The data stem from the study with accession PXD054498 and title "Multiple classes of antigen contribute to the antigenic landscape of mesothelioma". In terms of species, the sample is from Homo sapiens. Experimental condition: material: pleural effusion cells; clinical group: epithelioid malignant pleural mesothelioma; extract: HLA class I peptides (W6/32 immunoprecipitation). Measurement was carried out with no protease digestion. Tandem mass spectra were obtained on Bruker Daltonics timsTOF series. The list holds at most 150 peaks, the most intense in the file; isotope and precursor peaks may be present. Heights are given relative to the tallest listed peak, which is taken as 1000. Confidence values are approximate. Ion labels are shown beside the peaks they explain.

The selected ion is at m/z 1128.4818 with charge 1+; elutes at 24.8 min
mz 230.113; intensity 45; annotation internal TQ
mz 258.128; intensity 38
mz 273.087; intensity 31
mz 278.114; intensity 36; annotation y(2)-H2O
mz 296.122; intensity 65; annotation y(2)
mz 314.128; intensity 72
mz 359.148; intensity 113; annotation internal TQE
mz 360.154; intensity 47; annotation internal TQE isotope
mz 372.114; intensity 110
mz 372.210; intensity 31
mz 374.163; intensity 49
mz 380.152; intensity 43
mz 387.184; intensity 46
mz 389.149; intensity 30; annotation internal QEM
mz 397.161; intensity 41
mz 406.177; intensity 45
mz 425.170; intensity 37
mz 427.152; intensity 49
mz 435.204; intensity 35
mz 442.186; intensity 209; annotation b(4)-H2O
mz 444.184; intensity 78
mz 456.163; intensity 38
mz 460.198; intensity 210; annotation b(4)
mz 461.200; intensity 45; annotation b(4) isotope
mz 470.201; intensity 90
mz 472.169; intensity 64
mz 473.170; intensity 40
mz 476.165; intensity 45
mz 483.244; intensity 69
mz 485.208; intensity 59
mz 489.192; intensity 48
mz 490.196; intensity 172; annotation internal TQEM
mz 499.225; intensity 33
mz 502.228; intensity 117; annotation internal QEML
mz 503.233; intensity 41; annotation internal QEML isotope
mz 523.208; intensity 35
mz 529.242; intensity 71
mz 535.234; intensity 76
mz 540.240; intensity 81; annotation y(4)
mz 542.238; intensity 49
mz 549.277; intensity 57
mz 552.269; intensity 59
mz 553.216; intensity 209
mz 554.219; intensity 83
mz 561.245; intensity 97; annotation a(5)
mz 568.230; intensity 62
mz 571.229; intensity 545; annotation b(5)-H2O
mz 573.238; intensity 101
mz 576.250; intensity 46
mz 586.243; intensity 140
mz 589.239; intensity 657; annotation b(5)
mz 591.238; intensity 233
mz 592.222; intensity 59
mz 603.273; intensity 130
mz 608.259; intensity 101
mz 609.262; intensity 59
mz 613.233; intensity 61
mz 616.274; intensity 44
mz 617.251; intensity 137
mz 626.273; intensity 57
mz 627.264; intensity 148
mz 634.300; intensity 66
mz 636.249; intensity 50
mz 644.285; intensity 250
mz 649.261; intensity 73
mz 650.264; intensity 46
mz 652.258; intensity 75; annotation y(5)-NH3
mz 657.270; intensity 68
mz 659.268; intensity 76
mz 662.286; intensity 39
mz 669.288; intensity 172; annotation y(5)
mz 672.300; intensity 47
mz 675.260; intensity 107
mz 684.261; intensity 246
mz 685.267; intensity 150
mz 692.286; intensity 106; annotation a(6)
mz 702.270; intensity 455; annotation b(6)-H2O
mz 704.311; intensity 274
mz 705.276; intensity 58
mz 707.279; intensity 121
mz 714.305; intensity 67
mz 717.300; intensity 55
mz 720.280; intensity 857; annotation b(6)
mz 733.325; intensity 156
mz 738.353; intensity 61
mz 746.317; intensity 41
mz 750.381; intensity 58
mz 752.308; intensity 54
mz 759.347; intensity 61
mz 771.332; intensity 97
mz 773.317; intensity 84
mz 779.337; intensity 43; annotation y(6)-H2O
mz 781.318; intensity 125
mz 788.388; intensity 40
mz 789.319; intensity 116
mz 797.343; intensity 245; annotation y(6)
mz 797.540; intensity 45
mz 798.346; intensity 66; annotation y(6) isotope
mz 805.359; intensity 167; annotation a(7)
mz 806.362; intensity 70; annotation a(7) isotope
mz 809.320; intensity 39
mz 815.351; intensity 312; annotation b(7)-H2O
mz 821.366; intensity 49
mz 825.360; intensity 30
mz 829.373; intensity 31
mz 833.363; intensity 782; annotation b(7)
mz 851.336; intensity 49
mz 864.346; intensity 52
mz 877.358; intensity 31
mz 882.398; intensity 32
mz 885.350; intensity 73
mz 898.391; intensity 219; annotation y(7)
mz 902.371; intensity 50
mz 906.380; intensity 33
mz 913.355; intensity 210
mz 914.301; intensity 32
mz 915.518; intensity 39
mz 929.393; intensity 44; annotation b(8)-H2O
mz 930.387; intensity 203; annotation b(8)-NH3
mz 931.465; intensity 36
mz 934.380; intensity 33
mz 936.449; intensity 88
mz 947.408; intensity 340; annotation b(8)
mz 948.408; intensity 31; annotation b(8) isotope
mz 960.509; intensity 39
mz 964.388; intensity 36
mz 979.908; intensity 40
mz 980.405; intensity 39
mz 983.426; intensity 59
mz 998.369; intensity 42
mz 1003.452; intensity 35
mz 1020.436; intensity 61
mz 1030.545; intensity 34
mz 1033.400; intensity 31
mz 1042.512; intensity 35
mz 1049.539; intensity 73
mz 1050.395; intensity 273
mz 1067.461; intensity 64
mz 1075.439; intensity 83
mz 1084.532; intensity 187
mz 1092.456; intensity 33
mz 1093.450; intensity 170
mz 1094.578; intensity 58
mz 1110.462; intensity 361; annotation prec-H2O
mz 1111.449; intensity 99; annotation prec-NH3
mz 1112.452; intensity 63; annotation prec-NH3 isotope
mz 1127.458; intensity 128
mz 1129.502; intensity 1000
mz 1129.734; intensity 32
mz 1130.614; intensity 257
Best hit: ETTQEMLNY - confident
Modified residues: none; Formula: C47H73N11O19S; Precursor error: -5.3 ppm; Intensity explained: 43%; Protein match: Kinetochore-associated protein 1 (KNTC1, P50748); Position in protein: 484-492; Neutral mass: 1127.475 Da; Stretches of unproven order: E1-T2